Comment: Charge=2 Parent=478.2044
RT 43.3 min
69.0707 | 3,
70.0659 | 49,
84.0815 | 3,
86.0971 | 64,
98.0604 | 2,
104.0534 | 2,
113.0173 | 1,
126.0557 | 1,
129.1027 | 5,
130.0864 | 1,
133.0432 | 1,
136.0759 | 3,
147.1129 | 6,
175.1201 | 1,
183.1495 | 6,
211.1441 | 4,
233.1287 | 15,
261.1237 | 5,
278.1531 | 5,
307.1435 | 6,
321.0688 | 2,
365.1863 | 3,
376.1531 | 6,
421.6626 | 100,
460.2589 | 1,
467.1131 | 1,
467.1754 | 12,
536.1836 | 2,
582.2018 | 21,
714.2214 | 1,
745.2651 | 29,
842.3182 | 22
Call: IPYDC[+57.0215]C[+57.0215]K
Chance of being right: 0.99
Formula: C40H62N10O13S2; Error: +0.3 ppm; Explained intensity: 94%; Cleavages seen: 6 of 6; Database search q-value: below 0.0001; Protein: Formate acetyltransferase (pflB, Q99WZ7); Neutral mass: 954.394 Da; Residues the ladder does not order: none
Peak identities:
70.0659	imm P
84.0815	imm K-NH3
86.0971	imm L/I
129.1027	y1-H2O
130.0864	y1-NH3
133.0432	imm C(cam)
136.0759	imm Y
147.1129	y1
183.1495	a2
211.1441	b2
233.1287	internal PY-CO
261.1237	internal PY
307.1435	y2
321.0688	internal C[+57.0215]C[+57.0215]
376.1531	internal PYD
421.6626	y6++
467.1754	y3
536.1836	internal PYDC[+57.0215]
582.2018	y4
745.2651	y5
842.3182	y6

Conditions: The biological source of the sample is Staphylococcus aureus. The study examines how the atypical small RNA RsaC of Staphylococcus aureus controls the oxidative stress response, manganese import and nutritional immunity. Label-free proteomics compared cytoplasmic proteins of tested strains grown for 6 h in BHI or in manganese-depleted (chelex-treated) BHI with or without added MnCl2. Recorded for this sample: material: cytoplasmic proteins; method: label-free nanoLC-MS/MS. enzyme=trypsin.